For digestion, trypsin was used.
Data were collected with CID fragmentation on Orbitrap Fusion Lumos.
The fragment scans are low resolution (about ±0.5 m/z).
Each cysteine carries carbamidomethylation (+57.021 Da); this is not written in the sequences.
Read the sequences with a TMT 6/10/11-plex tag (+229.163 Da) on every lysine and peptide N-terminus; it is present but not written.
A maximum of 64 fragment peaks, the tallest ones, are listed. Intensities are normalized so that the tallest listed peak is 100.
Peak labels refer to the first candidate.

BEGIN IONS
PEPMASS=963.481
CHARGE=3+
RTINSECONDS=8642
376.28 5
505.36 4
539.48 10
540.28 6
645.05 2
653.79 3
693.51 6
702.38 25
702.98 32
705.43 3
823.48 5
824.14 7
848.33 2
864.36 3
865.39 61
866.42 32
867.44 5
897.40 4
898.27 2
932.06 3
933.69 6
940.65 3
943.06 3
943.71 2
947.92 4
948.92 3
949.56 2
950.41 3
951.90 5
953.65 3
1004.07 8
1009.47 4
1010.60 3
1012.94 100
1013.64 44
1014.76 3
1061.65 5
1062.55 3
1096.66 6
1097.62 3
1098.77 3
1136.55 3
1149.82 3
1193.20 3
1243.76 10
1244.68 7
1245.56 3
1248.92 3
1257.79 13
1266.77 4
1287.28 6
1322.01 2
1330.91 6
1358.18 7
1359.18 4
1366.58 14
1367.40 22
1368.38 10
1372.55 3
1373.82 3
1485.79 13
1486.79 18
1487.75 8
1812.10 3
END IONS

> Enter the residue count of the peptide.
It contains 23 residues.

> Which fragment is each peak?
b11^2+ at 645.05 | b5 at 693.51 | b12^2+ at 702.38 | y4 at 705.43 | y5 or b7 at 865.39 | b16^2+ at 940.65 | y7 at 1009.47 | y16^2+ or b18^2+ at 1012.94 | y8 at 1096.66 | y8 13C at 1097.62 | y18^2+ at 1098.77 | y9 at 1243.76 | y9 13C at 1244.68 | y10 at 1372.55 | y11 at 1485.79

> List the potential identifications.
SSSTTGDGRPLDIEFSGSCSLEK
Match confidence: 0.99

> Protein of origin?
NADH dehydrogenase [ubiquinone] 1 alpha subcomplex subunit 10, mitochondrial (Ndufa10, Q561S0), residues 94 to 116; it is shared, with other genes numbering 1.

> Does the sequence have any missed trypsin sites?
No, none.

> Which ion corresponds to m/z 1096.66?
The annotation at m/z 1096.66 is y8, which stands for the last 8 residues (SGSCSLEK), charge 1+.